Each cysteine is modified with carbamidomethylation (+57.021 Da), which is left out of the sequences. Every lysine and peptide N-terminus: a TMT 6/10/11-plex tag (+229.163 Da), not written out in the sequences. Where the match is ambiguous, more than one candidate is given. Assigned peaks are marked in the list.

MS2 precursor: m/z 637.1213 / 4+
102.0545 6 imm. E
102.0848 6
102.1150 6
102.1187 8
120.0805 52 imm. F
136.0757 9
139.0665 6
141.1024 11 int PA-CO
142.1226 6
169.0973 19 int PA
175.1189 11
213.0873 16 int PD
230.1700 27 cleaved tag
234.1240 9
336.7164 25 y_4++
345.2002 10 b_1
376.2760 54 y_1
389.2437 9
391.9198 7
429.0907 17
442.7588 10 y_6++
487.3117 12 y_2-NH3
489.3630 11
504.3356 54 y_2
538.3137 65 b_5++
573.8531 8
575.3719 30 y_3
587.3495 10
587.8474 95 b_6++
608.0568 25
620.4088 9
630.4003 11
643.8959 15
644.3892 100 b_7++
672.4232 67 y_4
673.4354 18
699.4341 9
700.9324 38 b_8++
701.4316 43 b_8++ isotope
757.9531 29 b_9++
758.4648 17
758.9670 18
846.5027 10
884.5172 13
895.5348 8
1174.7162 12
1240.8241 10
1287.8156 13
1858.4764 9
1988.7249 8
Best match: DKFPEVIINFPDPAQK
Match probability: 99%
Modified residues: only the fixed ones | Formula: C111[13C]12H192N23[15N]3O31 | Calculated mass: 2544.4560 Da | Precursor mass error: +0.0 ppm | Bonds covered: 11 of 15 | Observed mass: 2544.456 Da

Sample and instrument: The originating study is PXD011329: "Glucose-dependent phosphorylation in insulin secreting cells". The sample was sourced from Rattus norvegicus. Sample conditions: strain: INS-1E; material: cell lysate; medium: Krebs-Ringer bicarbonate HEPES buffer; multiplexed conditions: high glucose 16.7 mM and low glucose 2.5 mM at 5, 30 and 60 min. Digestion was done with trypsin. The spectra were recorded on LTQ Orbitrap Elite.